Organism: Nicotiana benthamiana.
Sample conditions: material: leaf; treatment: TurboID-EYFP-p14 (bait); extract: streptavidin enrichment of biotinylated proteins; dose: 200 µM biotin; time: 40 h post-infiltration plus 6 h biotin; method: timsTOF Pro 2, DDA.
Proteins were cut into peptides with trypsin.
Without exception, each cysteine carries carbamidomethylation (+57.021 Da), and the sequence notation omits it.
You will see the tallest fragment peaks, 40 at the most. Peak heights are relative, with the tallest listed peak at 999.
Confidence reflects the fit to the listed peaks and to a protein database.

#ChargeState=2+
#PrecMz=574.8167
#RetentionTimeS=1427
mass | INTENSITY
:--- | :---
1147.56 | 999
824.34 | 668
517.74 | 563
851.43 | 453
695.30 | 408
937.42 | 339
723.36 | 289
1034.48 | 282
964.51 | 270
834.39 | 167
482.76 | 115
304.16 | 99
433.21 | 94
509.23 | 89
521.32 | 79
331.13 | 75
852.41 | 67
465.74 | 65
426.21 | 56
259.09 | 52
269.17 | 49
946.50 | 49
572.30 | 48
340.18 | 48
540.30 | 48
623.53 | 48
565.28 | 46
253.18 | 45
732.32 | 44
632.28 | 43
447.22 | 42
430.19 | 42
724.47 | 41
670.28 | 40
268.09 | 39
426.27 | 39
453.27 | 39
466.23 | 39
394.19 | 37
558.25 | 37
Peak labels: 331.13 internal QSD, 426.21 y7 2+, 426.27 b4, 430.19 internal QSDV, 482.76 y8 2+, 521.32 y4, 723.36 y6, 834.39 y7-NH3, 851.43 y7, 946.50 y8-H2O, 964.51 y8
Putative peptide: ALLQSDVQFK
Reliability: fairly high, 90%
PTMs: none
Molecular formula: C52H85N13O16
Monoisotopic mass: 1147.6237 Da
Backbone bonds with an ion: 4 of 9
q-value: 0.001
Observed mass: 1147.619 Da
Probable second peptide in the scan: IPLEFDEER [z=2] - 433.21 y3, 453.27 b4, 695.30 y5, 824.34 y6, 937.42 y7, 1034.48 y8